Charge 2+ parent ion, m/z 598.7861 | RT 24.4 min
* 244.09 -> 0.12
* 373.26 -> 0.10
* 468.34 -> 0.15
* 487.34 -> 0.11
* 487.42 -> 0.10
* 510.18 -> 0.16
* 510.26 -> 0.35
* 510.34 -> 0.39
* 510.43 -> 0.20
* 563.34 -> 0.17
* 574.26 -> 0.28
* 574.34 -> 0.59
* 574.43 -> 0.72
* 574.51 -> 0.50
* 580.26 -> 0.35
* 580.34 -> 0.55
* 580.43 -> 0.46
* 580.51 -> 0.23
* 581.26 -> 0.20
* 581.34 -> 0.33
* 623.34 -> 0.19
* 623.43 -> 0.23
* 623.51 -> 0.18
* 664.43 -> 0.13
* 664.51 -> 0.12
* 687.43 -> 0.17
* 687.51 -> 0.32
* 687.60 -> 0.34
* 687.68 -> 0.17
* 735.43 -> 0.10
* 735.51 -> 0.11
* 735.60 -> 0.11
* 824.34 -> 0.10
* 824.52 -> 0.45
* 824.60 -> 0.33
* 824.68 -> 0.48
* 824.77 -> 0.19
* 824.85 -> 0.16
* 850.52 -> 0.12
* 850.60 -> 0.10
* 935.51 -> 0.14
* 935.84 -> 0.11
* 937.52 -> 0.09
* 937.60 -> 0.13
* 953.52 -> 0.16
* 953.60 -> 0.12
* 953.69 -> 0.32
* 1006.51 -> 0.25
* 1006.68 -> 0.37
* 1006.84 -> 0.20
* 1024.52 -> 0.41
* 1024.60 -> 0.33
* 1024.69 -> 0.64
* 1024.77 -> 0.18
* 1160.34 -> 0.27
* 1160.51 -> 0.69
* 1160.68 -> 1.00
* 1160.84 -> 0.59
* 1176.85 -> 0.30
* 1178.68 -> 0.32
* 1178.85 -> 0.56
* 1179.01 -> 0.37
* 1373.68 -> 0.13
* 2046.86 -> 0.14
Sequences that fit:
* [Carbamidomethyl]-GEEHISNTPR (confidence 0.20)
* GE[Carbamidomethyl]EHISNTPR (confidence 0.15)
Same sequence; the site is what is uncertain.
Neutral mass: 1195.558 Da
Fragment annotation, taking the likeliest candidate:
487.34  y4
574.43  y5
687.60  y6
824.68  y7
953.69  y8
244.09  b2
510.34  b4
623.43  b5
935.51  y8-H2O
468.34  y8-H2O++
373.26  b3 or y3

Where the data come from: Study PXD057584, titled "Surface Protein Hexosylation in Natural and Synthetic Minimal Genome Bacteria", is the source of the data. Species in the dataset: Mycoplasmoides genitalium G37 and Mycoplasma mycoides subsp. capri str. GM12. Recorded for this sample: strain: JCVI-Syn3A; material: membrane-enriched cell fraction; genotype: synthetic minimal genome; medium: SP4 medium with 3 mg/mL maltose; time: stationary phase; extract: trypsin/Lys-C digest, C18 cleanup. Digestion of the proteins employed trypsin. Measurements were performed with LTQ Orbitrap Velos Pro as the instrument. Fragments were measured at unit resolution, so match them within 0.5 m/z.